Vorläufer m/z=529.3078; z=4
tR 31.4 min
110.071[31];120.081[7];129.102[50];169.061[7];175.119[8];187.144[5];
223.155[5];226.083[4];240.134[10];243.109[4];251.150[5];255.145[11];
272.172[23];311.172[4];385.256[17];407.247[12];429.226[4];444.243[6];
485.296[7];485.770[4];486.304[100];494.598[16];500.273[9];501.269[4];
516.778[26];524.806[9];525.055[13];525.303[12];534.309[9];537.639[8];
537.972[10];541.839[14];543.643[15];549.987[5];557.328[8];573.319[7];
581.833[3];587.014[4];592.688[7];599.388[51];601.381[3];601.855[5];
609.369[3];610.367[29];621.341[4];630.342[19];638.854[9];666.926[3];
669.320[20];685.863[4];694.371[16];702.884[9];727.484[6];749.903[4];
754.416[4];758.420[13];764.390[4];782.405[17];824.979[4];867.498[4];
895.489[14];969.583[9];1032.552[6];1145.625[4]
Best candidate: AN[Ammonia-loss]GLKSDLIHINQKLTIPR
Conf.: fair
Labelled peaks: {"175.12": "y1", "272.17": "y2", "385.26": "y3", "486.30": "y4", "599.39": "y5", "727.48": "y6", "969.58": "y8", "485.30": "y8(2+)", "541.84": "y9(2+)", "610.37": "y10(2+)", "407.25": "y10(3+)", "549.99": "y14(3+)", "592.69": "y15(3+)", "169.06": "b2", "226.08": "b3", "669.32": "b7", "782.41": "b8", "895.49": "b9", "1032.55": "b10", "516.78": "b10(2+)", "1145.63": "b11", "573.32": "b11(2+)", "630.34": "b12(2+)", "694.37": "b13(2+)", "758.42": "b14(2+)", "543.64": "b15(3+)", "255.15": "y2-NH3", "601.86": "y10-NH3(2+)", "764.39": "b8-H2O", "621.34": "b12-H2O(2+)", "685.86": "b13-NH3(2+)", "749.90": "b14-NH3(2+)", "867.50": "a9", "524.81": "precursor-H2O(4+)", "525.06": "precursor-NH3(4+)", "223.16": "internal IH-CO", "243.11": "internal NQ", "251.15": "internal IH", "444.24": "internal LKSD", "110.07": "Imm-H", "525.30": "precursor-NH3(4+) isotope"}

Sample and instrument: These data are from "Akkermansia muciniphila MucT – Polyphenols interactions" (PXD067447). The material is from Akkermansia muciniphila ATCC BAA-835. Sample conditions: strain: MucT (ATCC BAA-835); material: cells; medium: basal medium; treatment: vehicle control; time: 12 h. Peptides were produced with trypsin as the protease. Spectra were recorded on Orbitrap Exploris 480 using HCD fragmentation.